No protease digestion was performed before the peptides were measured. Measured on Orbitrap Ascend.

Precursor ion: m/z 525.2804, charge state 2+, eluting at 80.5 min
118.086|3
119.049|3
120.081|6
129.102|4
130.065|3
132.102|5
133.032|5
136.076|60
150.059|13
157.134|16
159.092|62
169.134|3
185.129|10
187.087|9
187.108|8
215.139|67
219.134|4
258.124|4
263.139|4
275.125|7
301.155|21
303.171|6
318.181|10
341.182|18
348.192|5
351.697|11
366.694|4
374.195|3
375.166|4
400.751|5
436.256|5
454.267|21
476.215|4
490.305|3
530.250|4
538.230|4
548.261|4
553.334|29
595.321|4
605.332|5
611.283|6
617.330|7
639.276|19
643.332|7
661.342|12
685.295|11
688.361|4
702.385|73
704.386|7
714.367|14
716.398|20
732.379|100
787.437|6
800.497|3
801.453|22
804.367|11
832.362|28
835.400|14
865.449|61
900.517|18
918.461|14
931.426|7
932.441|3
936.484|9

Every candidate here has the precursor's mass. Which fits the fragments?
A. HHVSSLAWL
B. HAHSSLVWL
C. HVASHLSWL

A fits best. Matched fragment ions of the b and y series: 9 for A, 6 for B and 5 for C.

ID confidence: near certain
Ions assigned: b7 = 732.379 | immonium W = 159.092 | b7-H2O = 714.367 | b8 = 918.461 | b6 = 661.342 | y2 = 318.181 | b2 = 275.125 | b6-H2O = 643.332 | a7 = 704.386 | y1 = 132.102 | b7 2+ = 366.694 | b5 = 548.261 | b5-H2O = 530.250 | b3 = 374.195
Further peaks fit a co-eluting peptide: LAYPDKLVM (2+), giving y1 = 150.059 | b2 = 185.129 | b3 = 348.192 | y4 = 490.305 | y5 = 605.332 | y6 = 702.385 | b7 = 801.453 | y7 = 865.449 | b8 = 900.517 | y8 = 936.484